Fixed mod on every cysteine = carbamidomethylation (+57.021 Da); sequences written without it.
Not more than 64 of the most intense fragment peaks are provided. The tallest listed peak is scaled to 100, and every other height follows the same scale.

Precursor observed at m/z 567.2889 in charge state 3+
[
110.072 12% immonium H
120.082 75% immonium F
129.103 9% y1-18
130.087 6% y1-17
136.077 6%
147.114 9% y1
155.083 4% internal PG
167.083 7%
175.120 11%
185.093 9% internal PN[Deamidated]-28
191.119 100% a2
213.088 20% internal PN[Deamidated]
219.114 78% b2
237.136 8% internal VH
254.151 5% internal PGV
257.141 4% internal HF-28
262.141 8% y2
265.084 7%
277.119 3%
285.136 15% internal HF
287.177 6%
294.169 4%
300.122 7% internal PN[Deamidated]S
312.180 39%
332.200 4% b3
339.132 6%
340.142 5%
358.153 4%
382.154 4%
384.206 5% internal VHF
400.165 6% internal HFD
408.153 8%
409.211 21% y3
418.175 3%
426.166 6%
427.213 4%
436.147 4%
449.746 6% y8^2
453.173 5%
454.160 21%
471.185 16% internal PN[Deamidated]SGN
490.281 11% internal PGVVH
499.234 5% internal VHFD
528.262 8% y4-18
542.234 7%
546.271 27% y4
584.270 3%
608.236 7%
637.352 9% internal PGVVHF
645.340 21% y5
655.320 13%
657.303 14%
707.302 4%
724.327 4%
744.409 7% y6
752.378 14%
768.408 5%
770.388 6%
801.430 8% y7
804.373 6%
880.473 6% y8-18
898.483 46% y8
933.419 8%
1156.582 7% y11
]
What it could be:
1. AFLPN[Deamidated]SGNPGVVHFDK (0.90)
2. AFLPNSGN[Deamidated]PGVVHFDK (0.05)
The peaks do not settle the modification site.
Calculated mass: 1698.8366 Da
Error: +4.9 ppm
Protein: Matrix metalloproteinase-26 (MMP26, Q9NRE1)
Residues the ladder does not order: A1-F2, P4-N5, S6-N8

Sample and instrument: The sample was obtained from Homo sapiens. Fragment ions were generated by HCD.